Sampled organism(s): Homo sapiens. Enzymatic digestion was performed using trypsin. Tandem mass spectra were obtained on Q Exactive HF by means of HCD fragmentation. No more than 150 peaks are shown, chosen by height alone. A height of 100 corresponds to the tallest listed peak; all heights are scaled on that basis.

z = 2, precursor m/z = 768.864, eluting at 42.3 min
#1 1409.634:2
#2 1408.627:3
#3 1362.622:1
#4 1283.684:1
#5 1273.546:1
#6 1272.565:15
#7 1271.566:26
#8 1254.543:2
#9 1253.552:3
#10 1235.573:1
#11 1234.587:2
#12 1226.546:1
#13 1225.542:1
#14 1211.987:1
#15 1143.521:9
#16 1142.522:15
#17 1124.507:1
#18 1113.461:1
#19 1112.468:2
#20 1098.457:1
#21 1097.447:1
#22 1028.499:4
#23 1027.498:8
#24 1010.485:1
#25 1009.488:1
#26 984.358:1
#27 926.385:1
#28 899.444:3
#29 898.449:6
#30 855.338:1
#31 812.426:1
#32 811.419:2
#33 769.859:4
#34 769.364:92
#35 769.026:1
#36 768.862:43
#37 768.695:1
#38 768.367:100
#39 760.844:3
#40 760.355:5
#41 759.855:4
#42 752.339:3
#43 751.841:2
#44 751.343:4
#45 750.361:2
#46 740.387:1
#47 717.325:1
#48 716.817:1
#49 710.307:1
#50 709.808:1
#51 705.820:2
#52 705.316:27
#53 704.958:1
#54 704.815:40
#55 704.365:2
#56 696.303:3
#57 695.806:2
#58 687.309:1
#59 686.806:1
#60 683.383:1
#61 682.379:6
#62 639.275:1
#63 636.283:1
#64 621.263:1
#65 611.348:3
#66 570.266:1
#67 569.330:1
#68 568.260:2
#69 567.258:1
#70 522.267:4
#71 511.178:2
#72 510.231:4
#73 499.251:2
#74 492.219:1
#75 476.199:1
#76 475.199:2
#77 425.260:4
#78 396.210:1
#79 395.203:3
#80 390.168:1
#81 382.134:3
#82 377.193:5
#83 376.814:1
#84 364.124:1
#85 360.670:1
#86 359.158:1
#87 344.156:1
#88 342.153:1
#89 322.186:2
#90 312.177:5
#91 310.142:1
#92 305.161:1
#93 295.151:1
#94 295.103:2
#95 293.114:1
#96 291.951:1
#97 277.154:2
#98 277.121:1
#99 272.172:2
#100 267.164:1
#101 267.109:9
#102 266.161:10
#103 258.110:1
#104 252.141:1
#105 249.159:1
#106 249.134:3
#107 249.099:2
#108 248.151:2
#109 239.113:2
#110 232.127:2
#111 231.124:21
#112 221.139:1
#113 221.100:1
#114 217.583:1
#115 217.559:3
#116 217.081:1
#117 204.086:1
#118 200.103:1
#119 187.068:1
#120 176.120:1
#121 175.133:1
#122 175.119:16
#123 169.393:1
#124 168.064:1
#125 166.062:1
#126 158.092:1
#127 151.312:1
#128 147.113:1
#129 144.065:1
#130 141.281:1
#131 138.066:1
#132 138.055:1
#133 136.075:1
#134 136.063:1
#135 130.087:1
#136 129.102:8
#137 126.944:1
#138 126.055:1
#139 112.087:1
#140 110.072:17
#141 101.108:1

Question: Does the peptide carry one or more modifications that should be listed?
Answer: No reportable modification.

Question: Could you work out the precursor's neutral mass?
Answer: 1535.713 Da, obtained as 2 × (m/z − 1.00728).

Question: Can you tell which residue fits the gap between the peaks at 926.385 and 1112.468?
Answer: With a residue mass of 186.079, tryptophan (W) matches the gap of 186.083.

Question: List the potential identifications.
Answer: KHEDESEAWLHR
Estimated confidence: confident, 99%

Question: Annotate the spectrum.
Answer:
175.119,y1
312.177,y2
425.260,y3
611.348,y4
682.379,y5
811.419,y6
898.449,y7
1027.498,y8
1142.522,y9
1271.566,y10
636.283,y10++
1408.627,y11
704.815,y11++
266.161,b2
395.203,b3
510.231,b4
639.275,b5
855.338,b7
926.385,b8
1112.468,b9
1225.542,b10
1362.622,b11
158.092,y1-NH3
295.151,y2-NH3
1009.488,y8-H2O
1124.507,y9-H2O
1253.552,y10-H2O
695.806,y11-H2O++
696.303,y11-NH3++
248.151,b2-H2O
249.134,b2-NH3
377.193,b3-H2O
492.219,b4-H2O
621.263,b5-H2O
101.108,a1
759.855,parent-H2O++
760.355,parent-NH3++
768.862,parent++
217.081,internal ES
239.113,internal HE-CO
249.099,internal HE-H2O
267.109,internal HE
364.124,internal HED-H2O
382.134,internal HED
511.178,internal HEDE
110.072,immonium H
112.087,immonium R-NH3
176.120,y1 iso1
267.164,b2 iso1
396.210,b3 iso1
683.383,y5 iso1
705.316,y11++ iso1
705.820,y11++ iso2
812.426,y6 iso1
1010.485,y8-H2O iso1
1028.499,y8 iso1
1143.521,y9 iso1
1226.546,b10 iso1
1272.565,y10 iso1
1409.634,y11 iso1

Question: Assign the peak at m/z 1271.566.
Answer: At m/z 1271.566: y10, corresponding to the last 10 residues (EDESEAWLHR), charge 1+.

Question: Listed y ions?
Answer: y1, y2, y3, y4, y5, y6, y7, y8, y9, y10 and y11.